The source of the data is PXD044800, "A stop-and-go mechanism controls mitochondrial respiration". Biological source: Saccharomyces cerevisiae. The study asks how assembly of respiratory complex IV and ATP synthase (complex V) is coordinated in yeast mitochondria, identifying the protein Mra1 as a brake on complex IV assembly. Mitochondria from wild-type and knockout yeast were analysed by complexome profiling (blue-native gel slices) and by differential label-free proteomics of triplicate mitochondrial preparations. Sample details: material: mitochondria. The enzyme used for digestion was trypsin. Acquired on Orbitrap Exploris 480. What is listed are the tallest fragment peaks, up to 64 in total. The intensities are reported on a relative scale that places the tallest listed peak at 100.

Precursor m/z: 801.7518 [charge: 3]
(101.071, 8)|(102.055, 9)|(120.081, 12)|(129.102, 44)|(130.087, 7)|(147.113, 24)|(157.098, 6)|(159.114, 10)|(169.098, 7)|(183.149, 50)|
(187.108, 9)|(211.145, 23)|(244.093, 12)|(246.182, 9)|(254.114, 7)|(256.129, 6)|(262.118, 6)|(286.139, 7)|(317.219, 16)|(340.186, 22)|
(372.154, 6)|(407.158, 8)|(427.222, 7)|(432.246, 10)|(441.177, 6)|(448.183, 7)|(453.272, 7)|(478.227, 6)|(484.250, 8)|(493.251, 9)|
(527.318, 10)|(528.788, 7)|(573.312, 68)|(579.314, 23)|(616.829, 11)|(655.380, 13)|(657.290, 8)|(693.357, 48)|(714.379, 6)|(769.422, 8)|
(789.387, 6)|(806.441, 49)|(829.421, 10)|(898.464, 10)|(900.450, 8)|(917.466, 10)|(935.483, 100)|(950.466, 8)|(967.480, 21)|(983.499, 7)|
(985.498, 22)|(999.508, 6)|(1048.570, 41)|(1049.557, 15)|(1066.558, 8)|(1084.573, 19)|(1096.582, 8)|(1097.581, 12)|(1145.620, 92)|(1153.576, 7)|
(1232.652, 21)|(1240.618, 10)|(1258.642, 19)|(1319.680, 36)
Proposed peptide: LKN[Deamidated]AVQNESVSSPIELNFDAVK, 90%
Mods: deamidation on N3; Chemical formula: C105H171N27O37; Monoisotopic mass: 2402.2329 Da; Mass error: +0.3 ppm; Matched intensity: 86%; Bonds covered: 17 of 21; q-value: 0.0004; Stretches of unproven order: L1-V5
Fragment annotation: imm. Q 101.071, imm. E 102.055, imm. F 120.081, y1-H2O 129.102, y1-NH3 130.087, y1 147.113, y3(2+) 159.114, int(SV-H2O) 169.098, int(PI-CO) 183.149, int(SV) 187.108, int(PI) 211.145, int(NE) 244.093, y2 246.182, int(NF) 262.118, int(N[Deamidated]AV) 286.139, y3 317.219, b3-NH3 340.186, int(QNE) 372.154, int(SPIE) 427.222, y4 432.246, int(NFDA) 448.183, int(PIEL) 453.272, b9-H2O(2+) 484.250, b9(2+) 493.251, b5 527.318, y10(2+) 573.312, y5 579.314, y11(2+) 616.829, b6 655.380, y6 693.357, int(PIELNF) 714.379, b7 769.422, y7 806.441, b8 898.464, y8-H2O 917.466, y8 935.483, b9-H2O 967.480, b9 985.498, y9 1048.570, b10-H2O 1066.558, b10 1084.573, y10 1145.620, b11-H2O 1153.576, y11 1232.652, b12-H2O 1240.618, y12 1319.680